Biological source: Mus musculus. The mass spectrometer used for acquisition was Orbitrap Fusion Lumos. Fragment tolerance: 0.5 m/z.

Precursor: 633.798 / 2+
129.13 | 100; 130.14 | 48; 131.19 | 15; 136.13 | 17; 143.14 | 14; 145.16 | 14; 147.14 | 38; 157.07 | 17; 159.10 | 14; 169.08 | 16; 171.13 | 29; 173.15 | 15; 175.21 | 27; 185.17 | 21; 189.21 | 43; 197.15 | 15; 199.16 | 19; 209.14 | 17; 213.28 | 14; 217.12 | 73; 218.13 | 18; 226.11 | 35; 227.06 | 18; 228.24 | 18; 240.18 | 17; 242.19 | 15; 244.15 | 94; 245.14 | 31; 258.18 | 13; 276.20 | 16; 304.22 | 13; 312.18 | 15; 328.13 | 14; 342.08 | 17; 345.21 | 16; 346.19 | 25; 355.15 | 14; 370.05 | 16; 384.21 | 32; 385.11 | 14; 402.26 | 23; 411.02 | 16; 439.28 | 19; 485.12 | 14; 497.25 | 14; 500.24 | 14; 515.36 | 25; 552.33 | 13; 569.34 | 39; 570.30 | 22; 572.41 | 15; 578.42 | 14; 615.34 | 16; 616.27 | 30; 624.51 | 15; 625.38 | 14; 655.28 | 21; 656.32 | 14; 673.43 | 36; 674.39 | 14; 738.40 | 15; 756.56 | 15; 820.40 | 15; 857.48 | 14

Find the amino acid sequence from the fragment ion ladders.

Precursor neutral mass is 1265.581 Da (m/z 633.798, charge state 2+).

y ladder as read from the C-terminus, with water plus a proton (19.018) as the base:
y1 147.14: +128.12 = K/Q
y2 244.15: +97.01 = P
y3 345.21: +101.06 = T
y4 402.26: +57.05 = G
y5 515.36: +113.10 = L/I
y6 616.27: +100.91 = T
y7 673.43: +57.16 = G
y8 820.40: +146.97 = a gap consistent with F, or M(+15.99)
Spacing between the final y ion and MH+: 446.19 = residues left unassigned

Beginning at a proton (1.007), read the b ions from the N-terminus:
b2 217.12: +216.11 = possibly C + L/I, or D + T, or E + S
b3 346.19: +129.07 = E

b 346.19 plus y 820.40 differs from the neutral mass plus two protons by 101.01 = T

The steps fix <216.11>ET<146.97>GTLGTP(K/Q), where a mass stands for residues that they leave open. Each L may be isoleucine.

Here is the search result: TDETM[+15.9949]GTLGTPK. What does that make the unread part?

- TD: calculated 216.075, observed 216.11
- M[+15.9949]: calculated 147.035, observed 146.97
Whole peptide: calculated 1265.581 Da, measured 1265.581.

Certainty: very strong
Peaks accounted for:
* 147.14 = y1
* 244.15 = y2
* 345.21 = y3
* 402.26 = y4
* 515.36 = y5
* 616.27 = y6
* 673.43 = y7
* 820.40 = y8
* 217.12 = b2
* 346.19 = b3
* 129.13 = y1-H2O
* 226.11 = y2-H2O
* 384.21 = y4-H2O
* 199.16 = b2-H2O
* 328.13 = b3-H2O
* 189.21 = a2
* 674.39 = y7 13C